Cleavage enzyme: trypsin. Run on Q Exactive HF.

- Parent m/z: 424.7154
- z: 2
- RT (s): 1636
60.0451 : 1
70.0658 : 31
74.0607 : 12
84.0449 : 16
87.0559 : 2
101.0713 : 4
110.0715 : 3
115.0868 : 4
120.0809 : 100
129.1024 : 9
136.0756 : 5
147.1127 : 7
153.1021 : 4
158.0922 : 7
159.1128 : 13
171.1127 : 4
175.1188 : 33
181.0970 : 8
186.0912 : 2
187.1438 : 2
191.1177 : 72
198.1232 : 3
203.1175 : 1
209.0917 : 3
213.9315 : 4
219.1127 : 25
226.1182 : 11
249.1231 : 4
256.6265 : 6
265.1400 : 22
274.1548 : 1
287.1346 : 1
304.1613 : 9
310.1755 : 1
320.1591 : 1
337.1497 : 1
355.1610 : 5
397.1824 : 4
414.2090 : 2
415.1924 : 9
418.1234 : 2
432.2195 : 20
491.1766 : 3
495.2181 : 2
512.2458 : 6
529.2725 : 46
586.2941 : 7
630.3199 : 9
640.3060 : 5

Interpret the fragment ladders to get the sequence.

The precursor m/z of 424.7154 at charge 2+ translates to a neutral mass of 847.416 Da.

Take water plus a proton (19.018) as the start and read the y series from the C-terminus:
y1 175.1188: +156.1010 = R
y2 304.1613: +129.0425 = E
y3 432.2195: +128.0582 = Q
y4 529.2725: +97.0530 = P
y5 630.3199: +101.0474 = T
Taking the last y ion from MH+ leaves 218.10 = a gap consistent with A + F

We read the b series from the N-terminus, starting from a proton (1.007):
b2 219.1127: +218.1054 = a gap consistent with A + F
b3 320.1591: +101.0464 = T

From these steps alone: <gap 218.1054>TPQER.

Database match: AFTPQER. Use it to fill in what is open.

- AF: calculated 218.106, observed 218.1054
Whole peptide: calculated 847.419 Da, measured 847.416.

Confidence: 99%
Identified fragments:
ion	m/z
y1	175.1188
y2	304.1613
y3	432.2195
y4	529.2725
y4 2+	265.1400
y5	630.3199
b2	219.1127
b3	320.1591
y1-NH3	158.0922
y2-NH3	287.1346
y3-H2O	414.2090
y3-NH3	415.1924
y4-NH3	512.2458
y4-NH3 2+	256.6265
a2	191.1177
internal PQ-CO	198.1232
internal PQ	226.1182
internal FT	249.1231
internal PQE-H2O	337.1497
internal PQE	355.1610
imm P	70.0658
imm T	74.0607
imm E-H2O	84.0449
imm Q	101.0713
imm F	120.0809